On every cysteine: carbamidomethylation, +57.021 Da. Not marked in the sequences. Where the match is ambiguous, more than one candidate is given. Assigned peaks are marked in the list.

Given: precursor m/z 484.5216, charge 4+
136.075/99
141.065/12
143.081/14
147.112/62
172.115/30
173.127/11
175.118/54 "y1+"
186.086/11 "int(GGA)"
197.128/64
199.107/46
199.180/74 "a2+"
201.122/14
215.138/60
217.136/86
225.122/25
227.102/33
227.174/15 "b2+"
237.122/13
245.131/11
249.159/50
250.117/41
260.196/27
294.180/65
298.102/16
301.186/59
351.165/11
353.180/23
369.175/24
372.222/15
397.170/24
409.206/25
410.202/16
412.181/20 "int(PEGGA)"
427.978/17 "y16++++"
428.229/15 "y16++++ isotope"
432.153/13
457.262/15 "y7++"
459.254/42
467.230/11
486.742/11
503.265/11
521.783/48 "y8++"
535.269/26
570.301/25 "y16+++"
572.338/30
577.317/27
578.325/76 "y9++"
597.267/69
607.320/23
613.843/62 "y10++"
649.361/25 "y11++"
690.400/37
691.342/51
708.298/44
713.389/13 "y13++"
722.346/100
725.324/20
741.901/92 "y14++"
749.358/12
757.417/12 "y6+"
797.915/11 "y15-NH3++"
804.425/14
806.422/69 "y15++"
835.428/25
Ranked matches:
#1 LIPEGGAAALERPEEVKR [99%]
PTMs: none; Elemental formula: C84H143N25O27; Theoretical neutral mass: 1934.0585 Da; Error: -0.6 ppm; Explained intensity: 30%; Cleavages seen: 11 of 17; From protein: 2-oxoglutarate dehydrogenase complex component E1 (OGDH, A0A671TLQ0); Protein positions: 914-931; Taxon: Sparus aurata

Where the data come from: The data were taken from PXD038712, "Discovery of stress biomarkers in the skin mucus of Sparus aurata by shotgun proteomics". The sample analysed here came from Sparus aurata. Sample conditions: material: skin mucus; treatment: hypoxia. The digestion used trypsin. The mass spectrometer used for acquisition was Q Exactive.